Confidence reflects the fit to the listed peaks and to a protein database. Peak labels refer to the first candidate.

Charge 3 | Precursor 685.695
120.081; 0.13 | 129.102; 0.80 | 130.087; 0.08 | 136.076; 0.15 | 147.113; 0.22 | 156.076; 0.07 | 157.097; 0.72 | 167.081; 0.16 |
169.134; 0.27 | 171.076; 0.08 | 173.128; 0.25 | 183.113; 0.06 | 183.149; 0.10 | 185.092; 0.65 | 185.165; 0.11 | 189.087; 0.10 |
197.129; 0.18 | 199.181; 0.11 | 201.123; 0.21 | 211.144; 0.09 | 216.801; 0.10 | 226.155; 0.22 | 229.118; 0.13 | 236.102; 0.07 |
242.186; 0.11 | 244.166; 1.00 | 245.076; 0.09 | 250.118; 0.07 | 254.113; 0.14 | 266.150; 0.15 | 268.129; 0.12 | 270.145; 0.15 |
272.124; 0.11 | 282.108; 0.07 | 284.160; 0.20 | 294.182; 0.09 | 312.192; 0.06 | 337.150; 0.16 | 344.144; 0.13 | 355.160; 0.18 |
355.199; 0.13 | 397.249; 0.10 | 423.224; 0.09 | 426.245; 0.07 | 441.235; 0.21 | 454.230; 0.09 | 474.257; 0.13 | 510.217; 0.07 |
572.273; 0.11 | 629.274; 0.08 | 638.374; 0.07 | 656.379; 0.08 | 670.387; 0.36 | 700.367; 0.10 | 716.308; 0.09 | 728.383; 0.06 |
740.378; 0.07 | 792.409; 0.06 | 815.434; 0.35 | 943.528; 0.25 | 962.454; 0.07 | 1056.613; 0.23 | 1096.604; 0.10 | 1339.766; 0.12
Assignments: 147.113 [y1 +K], 244.166 [y2 +P], 474.257 [y4 +TE], 815.434 [y7 +MPL], 943.528 [y8 +K], 1056.613 [y9 +L], 1339.766 [y12 +PSV], 670.387 [y12(2+)], 185.092 [b2 +SP], 272.124 [b3 +S], 716.308 [b7], 129.102 [y1-H2O], 130.087 [y1-NH3], 226.155 [y2-H2O], 355.199 [y3-H2O], 229.118 [y4-NH3(2+)], 167.081 [b2-H2O], 254.113 [b3-H2O], 355.160 [b4-H2O], 454.230 [b5-H2O], 157.097 [a2], 171.076 [ST-H2O internal], 173.128 [TV-CO internal], 183.113 [TV-H2O internal], 183.149 [PL-CO internal], 189.087 [ST internal], 201.123 [TV internal], 211.144 [PL internal], 242.186 [LK internal], 245.076 [ED internal], 266.150 [PSV-H2O internal], 284.160 [PSV internal], 294.182 [PLT-H2O internal], 312.192 [PLT internal], 344.144 [VED internal], 441.235 [PLTE internal], 629.274 [PSTVED internal], 656.379 [PSVLKM internal]
Plausible peptides:
- SPSTVEDPSVLKMPLTEPK: 0.99
Modified residues: none | Molecular formula: C90H151N21O31S | Monoisotopic mass: 2054.0606 Da | Bond coverage: 9 of 18

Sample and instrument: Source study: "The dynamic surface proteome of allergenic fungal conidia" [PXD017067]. The sample: organism: Alternaria alternata; material: resting conidia. Proteolysis was carried out with trypsin. Spectra were acquired on Q Exactive.